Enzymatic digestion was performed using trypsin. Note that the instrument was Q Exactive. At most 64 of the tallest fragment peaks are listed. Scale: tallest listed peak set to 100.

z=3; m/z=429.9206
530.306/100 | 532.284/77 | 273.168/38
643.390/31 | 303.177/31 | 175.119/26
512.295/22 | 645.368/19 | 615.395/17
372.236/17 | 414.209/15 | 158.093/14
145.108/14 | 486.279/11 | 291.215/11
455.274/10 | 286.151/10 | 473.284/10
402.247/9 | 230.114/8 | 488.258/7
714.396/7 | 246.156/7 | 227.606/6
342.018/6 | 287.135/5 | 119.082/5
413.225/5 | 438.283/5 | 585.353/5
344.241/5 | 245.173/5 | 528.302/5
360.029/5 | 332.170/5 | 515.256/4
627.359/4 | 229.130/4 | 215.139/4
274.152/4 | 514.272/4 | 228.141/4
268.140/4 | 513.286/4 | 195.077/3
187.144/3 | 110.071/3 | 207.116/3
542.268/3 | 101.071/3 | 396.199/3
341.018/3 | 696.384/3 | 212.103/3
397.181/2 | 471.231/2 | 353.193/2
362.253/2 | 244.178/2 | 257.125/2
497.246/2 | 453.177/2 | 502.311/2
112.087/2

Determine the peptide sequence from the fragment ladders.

A precursor at m/z 429.9206 with charge 3+ means a neutral mass of 1286.740 Da.

y series, C-terminal end first, starting from the mass of water plus a proton (19.018):
y1 175.119: +156.101 = R
y2 246.156: +71.037 = A
y3 303.177: +57.021 = G
y5 532.284: +229.107 = a gap that could be Q + T
y6 645.368: +113.084 = L/I
From the last y ion to the whole peptide (MH+): 642.38 = an unresolved gap

Starting from a proton (1.007), the b series reads from the N-terminus:
b1 273.168: +272.161 = Q with the terminal +144.10
b2 372.236: +99.068 = V
b3 473.284: +101.048 = T
b4 530.306: +57.022 = G
b5 643.390: +113.084 = L/I

Sequence with mass gaps: (itraq4)-QVTGLL[229.107]GAR. L stands for leucine or isoleucine, which have the same mass.

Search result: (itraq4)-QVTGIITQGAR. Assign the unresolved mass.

TQ weighs 229.106, for the gap of 229.107.
Its calculated mass is 1286.743 Da, and the precursor gives 1286.740.

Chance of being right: 99%
Fragment annotation:
- Imm-Q, 101.071
- Imm-R-NH3, 112.087
- intact tag, 145.108
- y1-NH3, 158.093
- y1, 175.119
- int. IT-CO, 187.144
- int. TQ-H2O, 212.103
- int. IT, 215.139
- y2-NH3, 229.130
- int. TQ, 230.114
- a1, 245.173
- y2, 246.156
- int. QGA, 257.125
- b1, 273.168
- y3-NH3, 286.151
- int. TQG, 287.135
- y3, 303.177
- a2, 344.241
- b2, 372.236
- y4-H2O, 413.225
- y4-NH3, 414.209
- b3-H2O, 455.274
- b3, 473.284
- a4, 502.311
- b4-H2O, 512.295
- y5-H2O, 514.272
- y5-NH3, 515.256
- b4, 530.306
- y5, 532.284
- a5, 615.395
- y6-H2O, 627.359
- b5, 643.390
- y6, 645.368